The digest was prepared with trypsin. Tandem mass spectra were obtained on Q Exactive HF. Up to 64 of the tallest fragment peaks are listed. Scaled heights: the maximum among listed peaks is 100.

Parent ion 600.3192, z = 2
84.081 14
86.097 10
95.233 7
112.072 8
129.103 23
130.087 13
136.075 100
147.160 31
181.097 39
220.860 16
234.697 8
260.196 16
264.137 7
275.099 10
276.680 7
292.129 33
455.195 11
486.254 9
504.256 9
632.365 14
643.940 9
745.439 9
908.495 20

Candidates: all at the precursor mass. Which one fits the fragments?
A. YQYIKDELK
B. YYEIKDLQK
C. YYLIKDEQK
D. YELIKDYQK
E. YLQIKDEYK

A. Count the b and y ions that match: 6 for A, 0 for B, 0 for C, 0 for D and 0 for E.

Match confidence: almost certain
Peak identities: 260.20 (y2+ +LK), 632.37 (y5+ +KDE), 745.44 (y6+ +I), 908.50 (y7+ +Y), 292.13 (b2+ +YQ), 455.20 (b3+ +Y), 129.10 (y1-H2O+), 130.09 (y1-NH3+), 486.25 (y4-H2O+), 275.10 (b2-NH3+), 264.14 (a2+), 84.08 (imm. K-NH3), 86.10 (imm. L/I), 136.08 (imm. Y)